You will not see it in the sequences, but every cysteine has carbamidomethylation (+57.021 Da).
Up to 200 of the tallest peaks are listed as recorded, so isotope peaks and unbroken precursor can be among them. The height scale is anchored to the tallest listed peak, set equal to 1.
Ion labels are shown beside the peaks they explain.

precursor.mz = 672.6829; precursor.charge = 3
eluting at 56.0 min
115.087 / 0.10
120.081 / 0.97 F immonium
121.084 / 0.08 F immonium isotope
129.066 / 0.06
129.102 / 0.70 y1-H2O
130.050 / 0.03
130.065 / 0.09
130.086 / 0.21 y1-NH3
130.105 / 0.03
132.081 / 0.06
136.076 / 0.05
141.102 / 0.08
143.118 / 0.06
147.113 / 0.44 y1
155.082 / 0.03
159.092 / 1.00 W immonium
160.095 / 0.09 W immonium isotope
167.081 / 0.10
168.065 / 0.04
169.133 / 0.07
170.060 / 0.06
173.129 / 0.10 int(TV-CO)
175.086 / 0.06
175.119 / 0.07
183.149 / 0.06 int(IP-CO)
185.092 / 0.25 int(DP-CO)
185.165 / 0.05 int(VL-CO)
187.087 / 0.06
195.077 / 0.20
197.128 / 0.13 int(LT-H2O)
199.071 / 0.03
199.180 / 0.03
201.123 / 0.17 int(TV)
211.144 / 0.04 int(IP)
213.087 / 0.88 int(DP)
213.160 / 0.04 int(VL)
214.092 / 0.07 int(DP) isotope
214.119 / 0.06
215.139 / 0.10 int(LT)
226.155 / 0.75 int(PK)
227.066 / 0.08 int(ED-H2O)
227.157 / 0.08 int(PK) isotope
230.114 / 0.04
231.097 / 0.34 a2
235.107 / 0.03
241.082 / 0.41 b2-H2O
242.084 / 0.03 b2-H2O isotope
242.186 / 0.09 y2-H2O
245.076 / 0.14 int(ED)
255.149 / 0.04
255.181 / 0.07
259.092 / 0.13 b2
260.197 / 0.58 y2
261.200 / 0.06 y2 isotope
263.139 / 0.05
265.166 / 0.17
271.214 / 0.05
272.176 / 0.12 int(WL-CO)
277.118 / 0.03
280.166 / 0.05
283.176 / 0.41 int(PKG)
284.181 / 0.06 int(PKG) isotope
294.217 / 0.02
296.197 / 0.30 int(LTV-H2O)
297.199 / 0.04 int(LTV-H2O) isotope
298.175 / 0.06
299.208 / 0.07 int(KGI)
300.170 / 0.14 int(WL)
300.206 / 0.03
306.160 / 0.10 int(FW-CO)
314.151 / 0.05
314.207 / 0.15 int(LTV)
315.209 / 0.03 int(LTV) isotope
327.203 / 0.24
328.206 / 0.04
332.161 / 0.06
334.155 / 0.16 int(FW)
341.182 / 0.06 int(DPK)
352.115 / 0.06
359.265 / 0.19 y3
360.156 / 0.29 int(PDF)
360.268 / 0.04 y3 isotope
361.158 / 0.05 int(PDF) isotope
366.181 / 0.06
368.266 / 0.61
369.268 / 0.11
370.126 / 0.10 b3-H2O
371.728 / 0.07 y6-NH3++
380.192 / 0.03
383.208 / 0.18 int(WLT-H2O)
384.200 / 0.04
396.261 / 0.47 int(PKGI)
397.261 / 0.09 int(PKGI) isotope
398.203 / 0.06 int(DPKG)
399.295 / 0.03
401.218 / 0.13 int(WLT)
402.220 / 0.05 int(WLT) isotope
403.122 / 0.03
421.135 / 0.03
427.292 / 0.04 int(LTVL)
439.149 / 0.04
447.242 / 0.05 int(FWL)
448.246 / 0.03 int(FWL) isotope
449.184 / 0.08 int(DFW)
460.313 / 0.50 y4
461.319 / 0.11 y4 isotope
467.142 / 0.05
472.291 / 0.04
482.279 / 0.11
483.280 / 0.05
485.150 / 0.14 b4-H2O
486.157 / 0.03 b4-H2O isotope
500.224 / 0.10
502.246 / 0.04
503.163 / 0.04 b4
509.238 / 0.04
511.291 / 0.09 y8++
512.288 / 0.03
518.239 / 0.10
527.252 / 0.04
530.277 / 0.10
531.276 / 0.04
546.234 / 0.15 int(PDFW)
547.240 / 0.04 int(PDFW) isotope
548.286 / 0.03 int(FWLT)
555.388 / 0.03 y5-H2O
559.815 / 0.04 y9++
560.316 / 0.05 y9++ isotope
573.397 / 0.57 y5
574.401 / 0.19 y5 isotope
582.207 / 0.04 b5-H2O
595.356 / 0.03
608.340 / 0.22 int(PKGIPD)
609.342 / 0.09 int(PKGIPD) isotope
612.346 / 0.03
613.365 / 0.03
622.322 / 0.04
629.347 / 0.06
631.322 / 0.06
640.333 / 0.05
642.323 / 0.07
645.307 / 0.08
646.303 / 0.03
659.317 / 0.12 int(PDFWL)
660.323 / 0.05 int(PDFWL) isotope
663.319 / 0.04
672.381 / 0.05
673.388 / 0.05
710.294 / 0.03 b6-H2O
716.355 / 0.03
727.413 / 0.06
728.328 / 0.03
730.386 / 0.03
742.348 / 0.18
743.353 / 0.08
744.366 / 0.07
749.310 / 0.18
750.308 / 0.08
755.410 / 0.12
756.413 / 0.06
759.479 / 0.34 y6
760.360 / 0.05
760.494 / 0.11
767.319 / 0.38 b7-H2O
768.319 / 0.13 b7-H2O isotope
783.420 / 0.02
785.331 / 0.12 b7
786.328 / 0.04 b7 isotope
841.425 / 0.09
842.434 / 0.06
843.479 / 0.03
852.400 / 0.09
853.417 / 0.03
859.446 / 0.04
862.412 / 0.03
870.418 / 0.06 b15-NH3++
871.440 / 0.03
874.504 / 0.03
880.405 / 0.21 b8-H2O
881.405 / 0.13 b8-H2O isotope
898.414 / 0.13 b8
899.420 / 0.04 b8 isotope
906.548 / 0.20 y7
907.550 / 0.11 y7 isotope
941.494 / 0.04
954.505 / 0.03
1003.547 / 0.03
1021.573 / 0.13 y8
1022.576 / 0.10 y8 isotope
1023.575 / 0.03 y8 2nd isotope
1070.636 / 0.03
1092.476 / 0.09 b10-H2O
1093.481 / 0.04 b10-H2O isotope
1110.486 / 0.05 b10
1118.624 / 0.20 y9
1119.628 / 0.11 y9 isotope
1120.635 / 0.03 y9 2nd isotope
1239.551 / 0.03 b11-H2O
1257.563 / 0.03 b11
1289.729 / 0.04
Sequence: EEEDPKGIPDFWLTVLK 99%
Precursor error: +0.8 ppm
Intensity explained: 72%
Backbone bonds with an ion: 12 of 16
Observed mass: 2015.027 Da
Stretches of unproven order: E3-D4, P5-G7

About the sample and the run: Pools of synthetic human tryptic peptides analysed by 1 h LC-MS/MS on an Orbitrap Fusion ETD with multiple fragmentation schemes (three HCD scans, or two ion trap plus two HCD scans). Frag. method: HCD. Sample: chemically synthesised peptides.